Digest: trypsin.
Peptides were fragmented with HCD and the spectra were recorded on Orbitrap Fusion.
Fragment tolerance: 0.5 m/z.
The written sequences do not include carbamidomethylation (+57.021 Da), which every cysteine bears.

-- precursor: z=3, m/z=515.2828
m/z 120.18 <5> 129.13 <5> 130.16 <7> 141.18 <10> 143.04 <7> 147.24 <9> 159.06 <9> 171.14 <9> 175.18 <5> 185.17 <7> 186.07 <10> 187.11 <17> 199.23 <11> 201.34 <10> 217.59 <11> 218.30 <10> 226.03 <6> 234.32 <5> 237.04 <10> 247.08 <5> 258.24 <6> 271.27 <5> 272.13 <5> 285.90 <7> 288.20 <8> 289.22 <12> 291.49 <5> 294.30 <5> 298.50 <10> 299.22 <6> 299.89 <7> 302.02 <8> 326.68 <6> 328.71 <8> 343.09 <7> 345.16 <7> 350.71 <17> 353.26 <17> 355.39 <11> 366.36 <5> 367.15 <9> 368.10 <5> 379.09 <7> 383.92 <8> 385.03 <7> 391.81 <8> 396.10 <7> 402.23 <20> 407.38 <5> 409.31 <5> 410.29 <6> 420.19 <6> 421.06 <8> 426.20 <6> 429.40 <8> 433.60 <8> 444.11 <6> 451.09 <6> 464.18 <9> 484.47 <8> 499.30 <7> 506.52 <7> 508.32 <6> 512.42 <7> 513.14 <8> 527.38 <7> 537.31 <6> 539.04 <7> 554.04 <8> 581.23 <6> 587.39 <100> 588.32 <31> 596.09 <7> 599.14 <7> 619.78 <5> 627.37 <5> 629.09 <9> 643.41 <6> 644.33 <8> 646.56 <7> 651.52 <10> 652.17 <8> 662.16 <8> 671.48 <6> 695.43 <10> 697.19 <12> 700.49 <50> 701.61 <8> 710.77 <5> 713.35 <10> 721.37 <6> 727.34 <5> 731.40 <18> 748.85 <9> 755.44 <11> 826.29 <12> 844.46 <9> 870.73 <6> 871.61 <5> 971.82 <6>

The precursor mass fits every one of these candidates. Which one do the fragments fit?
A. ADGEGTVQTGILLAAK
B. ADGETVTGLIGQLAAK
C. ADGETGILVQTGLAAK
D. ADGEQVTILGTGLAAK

Best fit: B
Matched ions (b and y): 8 for A, 15 for B, 9 for C and 7 for D.

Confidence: confident, 99%
Fragment assignments: {"y_1-H2O": 129.13, "y_1-NH3": 130.16, "y_1": 147.24, "a_2": 159.06, "b_2": 187.11, "y_2": 218.30, "y_3": 289.22, "y_7++": 350.71, "y_4": 402.23, "y_8++": 407.38, "y_6": 587.39, "y_6 isotope": 588.32, "y_7": 700.49, "y_7 isotope": 701.61, "b_8-H2O": 713.35, "b_8": 731.40, "b_9": 844.46}